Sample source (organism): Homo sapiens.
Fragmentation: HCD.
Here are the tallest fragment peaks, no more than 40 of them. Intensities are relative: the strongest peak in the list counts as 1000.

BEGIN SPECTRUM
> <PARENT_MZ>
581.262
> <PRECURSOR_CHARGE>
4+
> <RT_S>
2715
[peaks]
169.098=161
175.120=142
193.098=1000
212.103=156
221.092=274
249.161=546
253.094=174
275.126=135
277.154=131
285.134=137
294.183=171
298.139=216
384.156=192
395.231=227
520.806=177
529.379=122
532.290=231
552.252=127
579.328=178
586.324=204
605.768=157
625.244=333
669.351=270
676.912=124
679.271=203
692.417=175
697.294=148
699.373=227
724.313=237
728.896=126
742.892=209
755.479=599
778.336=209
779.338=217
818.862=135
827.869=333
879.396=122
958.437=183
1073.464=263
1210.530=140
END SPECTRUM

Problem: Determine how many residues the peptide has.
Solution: It has 20 residues.

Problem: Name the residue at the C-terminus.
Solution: It is lysine (K).

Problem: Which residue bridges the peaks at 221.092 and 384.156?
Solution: A residue mass of 163.063, that of tyrosine (Y), matches the observed gap of 163.064.

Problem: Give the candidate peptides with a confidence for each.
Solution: GYYLGNPAEFHDSSDHHTFK - firm

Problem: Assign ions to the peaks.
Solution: 294.183 (y2) | 395.231 (y3) | 532.290 (y4) | 669.351 (y5) | 958.437 (y8) | 1073.464 (y9) | 1210.530 (y10) | 605.768 (y10(2+)) | 779.338 (y13(2+)) | 827.869 (y14(2+)) | 552.252 (y14(3+)) | 221.092 (b2) | 384.156 (b3) | 277.154 (y2-NH3) | 818.862 (y14-H2O(2+)) | 193.098 (a2) | 169.098 (PA internal) | 212.103 (NP internal) | 253.094 (HD internal) | 275.126 (HH internal) | 285.134 (FH internal) | 298.139 (PAE internal) | 697.294 (PAEFHD internal)

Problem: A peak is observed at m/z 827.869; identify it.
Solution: That's y14(2+) at m/z 827.869, in other words the last 14 residues (PAEFHDSSDHHTFK), charge 2+.

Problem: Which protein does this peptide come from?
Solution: Reticulocalbin-1 (RCN1, Q15293), residues 146 to 165.